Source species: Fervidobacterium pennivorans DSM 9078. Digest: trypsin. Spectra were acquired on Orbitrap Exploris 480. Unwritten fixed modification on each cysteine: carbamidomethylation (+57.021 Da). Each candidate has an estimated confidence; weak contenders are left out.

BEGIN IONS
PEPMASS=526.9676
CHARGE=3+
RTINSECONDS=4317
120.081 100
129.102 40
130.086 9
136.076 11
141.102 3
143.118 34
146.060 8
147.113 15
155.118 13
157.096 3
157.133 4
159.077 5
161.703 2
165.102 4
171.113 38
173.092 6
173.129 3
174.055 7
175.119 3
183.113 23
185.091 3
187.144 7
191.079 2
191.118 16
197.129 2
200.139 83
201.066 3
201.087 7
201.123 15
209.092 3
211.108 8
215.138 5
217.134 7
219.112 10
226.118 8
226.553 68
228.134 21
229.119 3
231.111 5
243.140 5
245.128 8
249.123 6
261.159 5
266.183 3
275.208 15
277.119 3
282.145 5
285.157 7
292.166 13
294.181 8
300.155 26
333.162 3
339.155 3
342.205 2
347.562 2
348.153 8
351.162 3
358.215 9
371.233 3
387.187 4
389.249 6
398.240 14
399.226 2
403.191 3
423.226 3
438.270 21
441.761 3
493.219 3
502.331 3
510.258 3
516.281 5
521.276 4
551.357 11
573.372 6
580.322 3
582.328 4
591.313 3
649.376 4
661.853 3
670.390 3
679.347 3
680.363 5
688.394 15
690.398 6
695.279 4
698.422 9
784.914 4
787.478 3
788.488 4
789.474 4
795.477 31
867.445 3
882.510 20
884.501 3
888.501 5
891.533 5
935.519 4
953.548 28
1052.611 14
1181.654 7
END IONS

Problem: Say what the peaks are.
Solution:
ion	m/z
y1	147.11
y2	275.21
y3	438.27
y4	551.36
y5	698.42
y6	795.48
y7	882.51
y7++	441.76
y8	953.55
y9	1052.61
y10	1181.65
b2	228.13
b3	285.16
b4	398.24
y1-H2O	129.10
y1-NH3	130.09
y10-H2O++	582.33
b2-NH3	211.11
b5-NH3	510.26
b7-NH3	680.36
a2	200.14
internal LG-CO	143.12
internal SP-CO	157.10
internal AS	159.08
internal LG	171.11
internal SP	185.09
internal EV-CO	201.12
internal PF-CO	217.13
internal EV	229.12
internal PF	245.13
internal FI	261.16
internal GLE-H2O	282.15
internal YK	292.17
internal GLE	300.16
internal LEV	342.21
internal PFI	358.22
internal EVAS	387.19
internal GLEV	399.23
internal PFIY	521.28
immonium F	120.08
immonium Y	136.08

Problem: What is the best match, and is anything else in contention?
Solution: NLGLEVASPFIYKK (99%)